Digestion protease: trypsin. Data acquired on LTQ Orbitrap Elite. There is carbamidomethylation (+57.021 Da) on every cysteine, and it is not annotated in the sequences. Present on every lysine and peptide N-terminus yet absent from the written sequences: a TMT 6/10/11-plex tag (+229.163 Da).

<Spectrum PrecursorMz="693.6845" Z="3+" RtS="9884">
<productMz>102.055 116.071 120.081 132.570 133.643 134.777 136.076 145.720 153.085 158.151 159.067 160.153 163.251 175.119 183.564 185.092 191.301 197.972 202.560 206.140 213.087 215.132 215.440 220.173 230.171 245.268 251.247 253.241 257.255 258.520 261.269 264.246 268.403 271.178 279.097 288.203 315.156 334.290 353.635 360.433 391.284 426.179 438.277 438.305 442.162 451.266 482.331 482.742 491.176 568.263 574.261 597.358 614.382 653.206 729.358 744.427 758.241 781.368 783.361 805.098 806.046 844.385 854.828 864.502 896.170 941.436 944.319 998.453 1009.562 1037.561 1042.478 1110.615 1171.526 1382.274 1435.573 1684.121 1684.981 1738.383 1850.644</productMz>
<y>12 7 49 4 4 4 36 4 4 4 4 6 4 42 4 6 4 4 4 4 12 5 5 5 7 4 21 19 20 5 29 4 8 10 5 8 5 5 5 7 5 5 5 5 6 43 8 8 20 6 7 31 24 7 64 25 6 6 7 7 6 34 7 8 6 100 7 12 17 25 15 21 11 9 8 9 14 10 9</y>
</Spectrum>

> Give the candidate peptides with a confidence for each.
RLDFFETPDYDYLR
How sure: 99%
Runners-up: none found

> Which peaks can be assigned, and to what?
102.055 -> Imm-E, 120.081 -> Imm-F, 136.076 -> Imm-Y, 175.119 -> y1, 185.092 -> int PD-CO, 213.087 -> int PD, 230.171 -> whole tag, 271.178 -> y2-NH3, 279.097 -> int DY, 288.203 -> y2, 442.162 -> int YDY, 451.266 -> y3, 482.331 -> b2-NH3, 491.176 -> int PDYD, 597.358 -> b3-NH3, 614.382 -> b3, 729.358 -> y5, 744.427 -> b4-NH3, 844.385 -> y6, 941.436 -> y7, 1009.562 -> a6, 1037.561 -> b6, 1042.478 -> y8, 1171.526 -> y9